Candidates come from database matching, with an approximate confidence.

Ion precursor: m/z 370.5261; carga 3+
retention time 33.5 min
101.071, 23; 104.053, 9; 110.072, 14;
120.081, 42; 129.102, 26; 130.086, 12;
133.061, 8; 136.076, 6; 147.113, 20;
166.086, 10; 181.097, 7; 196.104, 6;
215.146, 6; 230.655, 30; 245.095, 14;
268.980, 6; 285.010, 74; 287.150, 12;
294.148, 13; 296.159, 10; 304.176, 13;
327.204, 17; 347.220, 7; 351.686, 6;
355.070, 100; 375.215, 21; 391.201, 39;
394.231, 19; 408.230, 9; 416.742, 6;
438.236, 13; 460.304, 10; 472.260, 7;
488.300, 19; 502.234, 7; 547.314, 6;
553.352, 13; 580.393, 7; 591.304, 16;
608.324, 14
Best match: FRALCQPM(ox)K, probability 99%
Modified residues: oxidation on M8
Elemental formula: C48H80N14O12S2
Precursor error: +3.9 ppm
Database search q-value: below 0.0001
Protein: Spectrin beta chain (Sptbn2, Q68FG2)
Residues: 1470-1478
Species: Mus musculus
Order taken from the database: F1-R2
Peak labels:
101.071, 23 = Imm-Q; 104.053, 9 = Imm-M; 110.072, 14 = n/a;
120.081, 42 = Imm-F; 129.102, 26 = y1-H2O; 130.086, 12 = y1-NH3;
133.061, 8 = n/a; 136.076, 6 = n/a; 147.113, 20 = y1;
166.086, 10 = n/a; 181.097, 7 = n/a; 196.104, 6 = y3 2+;
215.146, 6 = n/a; 230.655, 30 = n/a; 245.095, 14 = n/a;
268.980, 6 = n/a; 285.010, 74 = n/a; 287.150, 12 = b2-NH3;
294.148, 13 = y2; 296.159, 10 = b5 2+; 304.176, 13 = b2;
327.204, 17 = y3-CH4SO; 347.220, 7 = a3; 351.686, 6 = n/a;
355.070, 100 = n/a; 375.215, 21 = b3; 391.201, 39 = y3;
394.231, 19 = n/a; 408.230, 9 = n/a; 416.742, 6 = n/a;
438.236, 13 = n/a; 460.304, 10 = a4; 472.260, 7 = n/a;
488.300, 19 = b4; 502.234, 7 = y4-NH3; 547.314, 6 = n/a;
553.352, 13 = n/a; 580.393, 7 = n/a; 591.304, 16 = b5;
608.324, 14 = n/a

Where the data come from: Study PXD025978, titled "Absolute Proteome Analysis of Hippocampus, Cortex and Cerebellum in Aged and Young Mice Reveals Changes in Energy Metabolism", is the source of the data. Species: Mus musculus. The sample: strain: C57BL/10J; extract: SDS lysate, MED FASP LysC and trypsin digest. Digestion was done with trypsin. Fragment spectra were generated by HCD and measured on Q Exactive HF.